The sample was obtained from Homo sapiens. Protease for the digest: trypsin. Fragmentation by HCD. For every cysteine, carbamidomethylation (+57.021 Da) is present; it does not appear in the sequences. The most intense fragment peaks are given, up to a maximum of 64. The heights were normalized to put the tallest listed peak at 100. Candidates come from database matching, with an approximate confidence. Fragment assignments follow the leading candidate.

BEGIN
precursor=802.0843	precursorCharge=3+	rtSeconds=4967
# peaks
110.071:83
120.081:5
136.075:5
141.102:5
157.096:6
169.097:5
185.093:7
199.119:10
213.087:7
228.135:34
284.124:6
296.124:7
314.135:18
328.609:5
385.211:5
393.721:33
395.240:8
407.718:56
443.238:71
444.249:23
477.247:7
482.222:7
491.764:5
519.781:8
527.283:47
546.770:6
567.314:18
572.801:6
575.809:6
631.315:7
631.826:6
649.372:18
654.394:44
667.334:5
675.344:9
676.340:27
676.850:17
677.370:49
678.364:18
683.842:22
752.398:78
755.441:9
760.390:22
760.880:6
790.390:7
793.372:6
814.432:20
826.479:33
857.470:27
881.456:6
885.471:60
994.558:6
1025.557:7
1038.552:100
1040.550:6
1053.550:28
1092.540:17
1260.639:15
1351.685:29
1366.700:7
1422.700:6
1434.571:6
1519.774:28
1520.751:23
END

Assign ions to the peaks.
y10 = 1038.552; imm(H) = 110.071; b8²⁺ = 443.238; b8 = 885.471; b7²⁺ = 407.718; b6 = 677.370; b10²⁺ = 527.283; y6 = 654.394; y8 = 826.479; y13 = 1351.685; y15 = 1519.774; b10 = 1053.550; y13²⁺ = 676.340; a8 = 857.470; b13²⁺ = 683.842; y15²⁺ = 760.390; b7 = 814.432; a6 = 649.372; internal PSE = 314.135; b1 = 199.119; y7 = 755.441; y10²⁺ = 519.781; b3 = 395.240; internal PAPSE = 482.222; a10 = 1025.557; internal PS = 185.093; internal PSE-H2O = 296.124; internal PD = 213.087; internal PS-CO = 157.096; internal PDA = 284.124; b11²⁺ = 575.809; b9²⁺ = 491.764; internal AP-CO = 141.102; internal AP = 169.097; y13-H2O²⁺ = 667.334

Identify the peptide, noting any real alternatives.
* [Acetyl]-RPVPNAHAPAPSEPDATPLPTAR	high